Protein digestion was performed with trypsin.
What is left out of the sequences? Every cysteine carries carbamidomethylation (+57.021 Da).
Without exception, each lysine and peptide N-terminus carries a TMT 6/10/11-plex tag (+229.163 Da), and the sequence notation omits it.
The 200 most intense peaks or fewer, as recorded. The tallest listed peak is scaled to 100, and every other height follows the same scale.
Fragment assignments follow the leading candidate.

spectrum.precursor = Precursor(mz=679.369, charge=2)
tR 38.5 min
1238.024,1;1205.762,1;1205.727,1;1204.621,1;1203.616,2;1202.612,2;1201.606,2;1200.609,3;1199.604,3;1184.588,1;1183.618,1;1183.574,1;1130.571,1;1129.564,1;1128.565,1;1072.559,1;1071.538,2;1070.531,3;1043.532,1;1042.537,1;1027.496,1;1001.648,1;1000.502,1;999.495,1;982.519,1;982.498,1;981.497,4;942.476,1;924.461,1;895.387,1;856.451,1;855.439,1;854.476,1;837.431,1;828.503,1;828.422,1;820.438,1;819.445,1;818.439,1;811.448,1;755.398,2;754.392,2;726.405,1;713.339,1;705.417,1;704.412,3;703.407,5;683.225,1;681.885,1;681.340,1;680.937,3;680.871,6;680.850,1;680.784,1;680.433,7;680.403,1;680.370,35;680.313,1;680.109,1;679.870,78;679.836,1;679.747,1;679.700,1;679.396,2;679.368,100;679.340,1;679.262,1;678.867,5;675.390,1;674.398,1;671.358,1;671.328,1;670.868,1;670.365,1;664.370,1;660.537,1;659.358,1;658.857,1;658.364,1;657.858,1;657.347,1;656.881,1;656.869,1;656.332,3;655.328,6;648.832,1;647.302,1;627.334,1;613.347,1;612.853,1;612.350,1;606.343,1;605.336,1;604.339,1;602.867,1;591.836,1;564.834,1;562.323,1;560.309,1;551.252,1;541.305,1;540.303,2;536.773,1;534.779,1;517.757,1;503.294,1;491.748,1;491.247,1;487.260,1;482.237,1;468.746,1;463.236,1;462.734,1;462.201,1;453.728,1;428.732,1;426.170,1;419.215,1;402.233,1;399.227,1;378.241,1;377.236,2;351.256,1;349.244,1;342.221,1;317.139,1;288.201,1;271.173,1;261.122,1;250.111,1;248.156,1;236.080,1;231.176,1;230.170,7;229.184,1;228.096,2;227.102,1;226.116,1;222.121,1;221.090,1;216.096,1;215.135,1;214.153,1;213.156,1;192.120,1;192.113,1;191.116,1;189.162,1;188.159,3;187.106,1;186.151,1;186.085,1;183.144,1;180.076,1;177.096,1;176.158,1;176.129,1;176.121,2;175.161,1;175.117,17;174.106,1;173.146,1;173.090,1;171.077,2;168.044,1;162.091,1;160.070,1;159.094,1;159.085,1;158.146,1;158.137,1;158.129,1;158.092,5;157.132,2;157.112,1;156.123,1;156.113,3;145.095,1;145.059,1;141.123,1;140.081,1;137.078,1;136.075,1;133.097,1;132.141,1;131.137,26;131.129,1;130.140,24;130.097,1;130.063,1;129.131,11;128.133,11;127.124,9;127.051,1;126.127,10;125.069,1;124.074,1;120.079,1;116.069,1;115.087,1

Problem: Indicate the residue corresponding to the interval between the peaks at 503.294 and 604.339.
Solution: The gap comes to 101.045. The residue that fits is threonine (T), residue mass 101.048.

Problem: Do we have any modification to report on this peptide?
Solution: No modifications to list.

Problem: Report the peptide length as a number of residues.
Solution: 10 amino acid residues.

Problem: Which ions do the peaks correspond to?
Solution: 120.079 -> immonium F, 126.127 -> reporter ion, 127.051 -> int(SG-H2O), 127.124 -> reporter ion, 128.133 -> reporter ion, 129.131 -> reporter ion, 130.140 -> reporter ion, 131.137 -> reporter ion, 132.141 -> reporter ion iso1, 136.075 -> immonium Y, 137.078 -> immonium Y iso1, 145.059 -> int(SG), 158.092 -> y1-NH3+, 175.117 -> y1+, 176.121 -> y1+ iso1, 216.096 -> int(SGA), 230.170 -> cleaved tag, 231.176 -> cleaved tag iso1, 271.173 -> y2-NH3+, 288.201 -> y2+, 349.244 -> a1+, 377.236 -> b1+, 378.241 -> b1+ iso1, 399.227 -> y4-NH3+, 482.237 -> y9-H2O++, 491.247 -> y9++, 491.748 -> y9++ iso1, 503.294 -> y5+, 540.303 -> b2+, 541.305 -> b2+ iso1, 604.339 -> y6+, 627.334 -> a3+, 655.328 -> b3+, 656.332 -> b3+ iso1, 670.365 -> precursor-H2O++, 670.868 -> precursor-H2O++ iso1, 679.368 -> precursor++, 703.407 -> y7+, 704.412 -> y7+ iso1, 705.417 -> y7+ iso2, 726.405 -> a4+, 754.392 -> b4+, 755.398 -> b4+ iso1, 818.439 -> y8+, 819.445 -> y8+ iso1, 837.431 -> b5-H2O+, 855.439 -> b5+, 924.461 -> b6-H2O+, 942.476 -> b6+, 981.497 -> y9+, 982.498 -> y9+ iso1, 999.495 -> b7+, 1000.502 -> b7+ iso1, 1042.537 -> a8+, 1043.532 -> a8+ iso1, 1070.531 -> b8+, 1071.538 -> b8+ iso1, 1183.618 -> b9+

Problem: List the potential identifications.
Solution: FYDVTSGAIR - firm, 99%

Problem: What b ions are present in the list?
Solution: b1, b2, b3, b4, b5, b6, b7, b8 and b9.

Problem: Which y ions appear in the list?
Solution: y1, y2, y5, y6, y7, y8 and y9.

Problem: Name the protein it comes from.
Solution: Mitochondrial half-size ABC transporter, membrane protein (HaLaN_11827, A0A699Z8Y4, Haematococcus lacustris), residues 636 to 645.

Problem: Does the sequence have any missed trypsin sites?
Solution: No missed cleavages.